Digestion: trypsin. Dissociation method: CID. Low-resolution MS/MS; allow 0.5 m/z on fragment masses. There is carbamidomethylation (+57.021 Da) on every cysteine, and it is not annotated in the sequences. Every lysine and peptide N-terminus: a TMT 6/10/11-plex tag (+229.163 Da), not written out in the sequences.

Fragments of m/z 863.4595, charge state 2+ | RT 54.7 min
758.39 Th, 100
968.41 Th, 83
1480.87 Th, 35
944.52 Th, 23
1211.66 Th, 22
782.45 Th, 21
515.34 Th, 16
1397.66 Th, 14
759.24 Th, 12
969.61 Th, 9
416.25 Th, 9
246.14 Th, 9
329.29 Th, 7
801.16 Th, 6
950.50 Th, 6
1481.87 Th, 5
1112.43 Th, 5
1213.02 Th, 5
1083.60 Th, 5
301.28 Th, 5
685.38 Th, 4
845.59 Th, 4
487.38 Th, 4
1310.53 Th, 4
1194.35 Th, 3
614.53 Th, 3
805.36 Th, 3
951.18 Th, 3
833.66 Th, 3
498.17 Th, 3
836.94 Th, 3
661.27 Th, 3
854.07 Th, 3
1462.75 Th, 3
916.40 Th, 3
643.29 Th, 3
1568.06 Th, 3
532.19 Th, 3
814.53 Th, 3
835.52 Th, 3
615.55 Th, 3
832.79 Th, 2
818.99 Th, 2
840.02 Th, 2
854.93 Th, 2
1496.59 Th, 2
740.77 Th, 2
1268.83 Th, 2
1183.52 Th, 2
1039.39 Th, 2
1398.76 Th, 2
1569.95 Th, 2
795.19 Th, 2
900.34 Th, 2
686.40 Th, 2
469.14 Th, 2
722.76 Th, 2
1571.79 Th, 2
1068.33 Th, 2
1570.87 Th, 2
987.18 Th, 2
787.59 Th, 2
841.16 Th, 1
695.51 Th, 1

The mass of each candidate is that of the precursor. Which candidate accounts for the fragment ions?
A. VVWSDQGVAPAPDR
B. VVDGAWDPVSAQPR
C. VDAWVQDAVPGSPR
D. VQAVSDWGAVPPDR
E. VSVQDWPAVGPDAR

E, peptide VSVQDWPAVGPDAR. Matches (b and y ions) = 7 for A, 3 for B, 6 for C, 2 for D and 18 for E.

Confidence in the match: 99%
Assignments:
mz,ion
246.14,y(2)
301.28,a(1)
329.29,b(1)
416.25,b(2)
487.38,a(3)
498.17,y(5)-NH3
515.34,b(3) or y(5)
643.29,b(4)
685.38,y(7)
686.40,y(7) iso1
758.39,b(5)
759.24,b(5) iso1
782.45,y(8)
944.52,b(6)
950.50,y(9)-H2O
968.41,y(9)
969.61,y(9) iso1
1083.60,y(10)
1211.66,b(9) or y(11)
1310.53,y(12)
1397.66,y(13)
1398.76,y(13) iso1
1462.75,b(12)-H2O
1480.87,b(12)
1481.87,b(12) iso1